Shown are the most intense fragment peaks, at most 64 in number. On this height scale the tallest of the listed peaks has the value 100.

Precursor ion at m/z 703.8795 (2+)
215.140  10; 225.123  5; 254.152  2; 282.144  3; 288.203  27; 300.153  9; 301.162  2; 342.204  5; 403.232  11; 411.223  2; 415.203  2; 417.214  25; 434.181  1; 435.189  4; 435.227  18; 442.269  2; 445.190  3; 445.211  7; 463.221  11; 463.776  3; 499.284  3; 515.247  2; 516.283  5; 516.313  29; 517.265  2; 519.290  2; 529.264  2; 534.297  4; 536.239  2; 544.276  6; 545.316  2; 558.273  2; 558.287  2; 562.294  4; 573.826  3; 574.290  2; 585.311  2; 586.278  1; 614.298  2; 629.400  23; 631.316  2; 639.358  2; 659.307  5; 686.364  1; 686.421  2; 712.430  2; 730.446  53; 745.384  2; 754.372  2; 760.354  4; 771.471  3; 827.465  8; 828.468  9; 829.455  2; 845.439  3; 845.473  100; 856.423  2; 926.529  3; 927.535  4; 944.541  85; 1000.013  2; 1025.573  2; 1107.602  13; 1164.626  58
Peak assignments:
215.140,a2+
225.123,b2-H2O+
282.144,b3-H2O+
288.203,y2+
300.153,b3+
342.204,internal IID
403.232,y3+
435.189,internal GYVD
435.227,a4+
445.211,b4-H2O+
463.221,b4+
499.284,y4-NH3+
516.313,y4+
544.276,b5-H2O+
562.294,b5+
629.400,y5+
639.358,y11++
659.307,b6-H2O+
712.430,y6-H2O+
730.446,y6+
760.354,b7-H2O+
827.465,y7-H2O+
845.473,y7+
926.529,y8-H2O+
944.541,y8+
1107.602,y9+
1164.626,y10+
Peptide candidates: {"EIGYVDTIIDIR": "99%"}
Mods: none
Chemical formula: C63H103N15O21
Precursor error: -0.6 ppm
Backbone bonds with an ion: 10 of 11
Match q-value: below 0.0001

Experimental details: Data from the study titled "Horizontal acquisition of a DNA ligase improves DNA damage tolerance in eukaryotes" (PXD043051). The sample under study is from Adineta vaga. Digest: trypsin. Measured on timsTOF Pro.